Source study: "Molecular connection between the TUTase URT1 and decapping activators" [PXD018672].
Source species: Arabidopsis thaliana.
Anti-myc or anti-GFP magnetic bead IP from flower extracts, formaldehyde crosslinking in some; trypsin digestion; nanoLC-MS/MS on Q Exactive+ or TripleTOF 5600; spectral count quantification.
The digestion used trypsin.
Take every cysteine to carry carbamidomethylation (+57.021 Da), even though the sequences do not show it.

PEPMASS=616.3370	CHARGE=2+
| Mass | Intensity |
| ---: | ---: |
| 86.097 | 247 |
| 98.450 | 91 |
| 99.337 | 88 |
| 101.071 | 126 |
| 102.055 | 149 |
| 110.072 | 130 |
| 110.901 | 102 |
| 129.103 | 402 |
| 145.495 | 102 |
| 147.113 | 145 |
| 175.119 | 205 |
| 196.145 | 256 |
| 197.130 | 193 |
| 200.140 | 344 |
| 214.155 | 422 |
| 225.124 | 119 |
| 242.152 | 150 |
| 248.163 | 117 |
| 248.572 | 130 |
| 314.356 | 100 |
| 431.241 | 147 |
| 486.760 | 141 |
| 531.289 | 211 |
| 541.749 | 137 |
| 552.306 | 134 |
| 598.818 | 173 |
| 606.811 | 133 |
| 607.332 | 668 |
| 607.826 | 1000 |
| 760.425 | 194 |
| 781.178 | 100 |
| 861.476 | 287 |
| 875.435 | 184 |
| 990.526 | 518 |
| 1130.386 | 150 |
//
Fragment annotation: 175.12 is y1 +R, 531.29 is y4 +ENI, 760.43 is y6 +TK, 861.48 is y7 +T, 431.24 is y7++, 990.53 is y8 +E, 552.31 is y9++ +I, 242.15 is b2 +QI, 486.76 is y8-H2O++, 225.12 is b2-NH3, 101.07 is a1, 214.16 is a2, 607.33 is p-H2O++, 607.83 is p-NH3++, 86.10 is immonium L/I, 102.06 is immonium E
Best match: QIETTKENIR (confidence 0.99)
Chemical formula: C51H90N16O19
Error: +2.1 ppm
Share of listed intensity explained: 61%
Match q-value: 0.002
Neutral mass: 1230.659 Da